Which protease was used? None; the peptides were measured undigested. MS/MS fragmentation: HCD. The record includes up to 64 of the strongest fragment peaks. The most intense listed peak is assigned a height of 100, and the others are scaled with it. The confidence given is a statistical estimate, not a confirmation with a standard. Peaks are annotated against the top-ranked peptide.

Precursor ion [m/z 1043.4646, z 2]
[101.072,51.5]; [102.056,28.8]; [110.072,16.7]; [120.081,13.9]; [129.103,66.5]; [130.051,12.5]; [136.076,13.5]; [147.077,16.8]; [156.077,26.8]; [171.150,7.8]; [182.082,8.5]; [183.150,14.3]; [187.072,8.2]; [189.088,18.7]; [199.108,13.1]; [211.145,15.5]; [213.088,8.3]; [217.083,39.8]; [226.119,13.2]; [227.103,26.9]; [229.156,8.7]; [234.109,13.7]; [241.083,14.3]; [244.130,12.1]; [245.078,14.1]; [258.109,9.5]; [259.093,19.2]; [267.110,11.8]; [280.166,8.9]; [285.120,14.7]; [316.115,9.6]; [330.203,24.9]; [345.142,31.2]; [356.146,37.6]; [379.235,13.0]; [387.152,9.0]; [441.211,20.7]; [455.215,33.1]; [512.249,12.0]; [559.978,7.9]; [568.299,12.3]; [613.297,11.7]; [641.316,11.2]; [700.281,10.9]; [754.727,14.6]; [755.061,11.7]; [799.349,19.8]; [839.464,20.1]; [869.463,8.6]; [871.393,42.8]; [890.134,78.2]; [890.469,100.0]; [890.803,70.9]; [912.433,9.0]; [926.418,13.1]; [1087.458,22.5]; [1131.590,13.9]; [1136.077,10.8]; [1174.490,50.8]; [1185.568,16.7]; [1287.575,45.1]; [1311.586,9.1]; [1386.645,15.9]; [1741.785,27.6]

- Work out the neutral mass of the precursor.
  Applying (m/z − 1.00728) × 2 yields 2084.915 Da.

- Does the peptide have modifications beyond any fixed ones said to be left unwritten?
  No modifications to list.

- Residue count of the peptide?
  Residues: 19.

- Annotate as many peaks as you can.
  101.072 [Imm-Q], 1174.490 [y11], 1287.575 [y12], 217.083 [b2], 356.146 [int. PEE], 455.215 [int. PEEV], 345.142 [b3], 102.056 [Imm-E], 1741.785 [y16], 156.077 [y1], 1087.458 [y10], 441.211 [y4], 799.349 [b7], 189.088 [a2], 110.072 [Imm-H], 1386.645 [y13], 285.120 [y2], 926.418 [y17-H2O²⁺], 568.299 [int. PEEVL], 512.249 [y5], 267.110 [y2-H2O], 613.297 [y6], 700.281 [b6], 912.433 [b8]

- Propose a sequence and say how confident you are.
  SEQPEEVLSSEEETAGVEH
Match confidence: 99%
Close rivals: none

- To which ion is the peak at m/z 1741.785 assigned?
  m/z 1741.785: y16, the last 16 residues (PEEVLSSEEETAGVEH), charge 1+.

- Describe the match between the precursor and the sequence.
  m/z calculated: 1043.4584. Resulting error: +6.0 ppm.